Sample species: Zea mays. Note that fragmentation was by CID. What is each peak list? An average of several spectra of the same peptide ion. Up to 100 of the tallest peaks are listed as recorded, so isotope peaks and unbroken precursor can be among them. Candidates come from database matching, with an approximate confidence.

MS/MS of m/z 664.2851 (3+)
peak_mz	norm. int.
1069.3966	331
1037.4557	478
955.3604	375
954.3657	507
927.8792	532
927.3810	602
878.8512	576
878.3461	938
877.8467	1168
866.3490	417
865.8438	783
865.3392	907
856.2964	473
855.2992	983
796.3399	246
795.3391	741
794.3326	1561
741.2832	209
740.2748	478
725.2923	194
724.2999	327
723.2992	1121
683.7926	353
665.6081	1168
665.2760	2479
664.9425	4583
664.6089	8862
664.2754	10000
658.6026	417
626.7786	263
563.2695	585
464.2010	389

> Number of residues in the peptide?
Residue count: 18.

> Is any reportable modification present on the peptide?
Yes: carbamidomethylation on C13.

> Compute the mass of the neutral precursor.
1989.833 Da. Working: subtract the proton mass 1.00728 from the m/z, then multiply by 3.

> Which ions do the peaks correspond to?
464.2010: y4 | 563.2695: y5 | 658.6026: precursor-NH3³⁺ | 664.2754: precursor³⁺ | 664.6089: precursor³⁺ iso1 | 664.9425: precursor³⁺ iso2 | 665.2760: precursor³⁺ iso3 | 683.7926: y12²⁺ | 723.2992: y6 | 724.2999: y6 iso1 | 725.2923: y6 iso2 | 740.2748: b7 | 741.2832: b7 iso1 | 794.3326: y7 | 795.3391: y7 iso1 | 796.3399: y7 iso2 | 855.2992: b8 | 856.2964: b8 iso1 | 865.3392: b16²⁺ | 865.8438: b16²⁺ iso1 | 866.3490: b16²⁺ iso2 | 877.8467: y16²⁺ | 878.3461: y16²⁺ iso1 | 878.8512: y16²⁺ iso2 | 927.3810: y17²⁺ | 927.8792: y17²⁺ iso1 | 954.3657: b9 | 955.3604: b9 iso1 | 1037.4557: y9 | 1069.3966: b10

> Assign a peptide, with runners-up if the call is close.
HVDASDDDVDKAC[+57.0215]VSDSR [99%]

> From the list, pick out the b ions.
b7, b8, b9, b10 and b16.

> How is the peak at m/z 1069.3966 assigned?
The peak at m/z 1069.3966 is b10: the first 10 residues (HVDASDDDVD), charge 1+.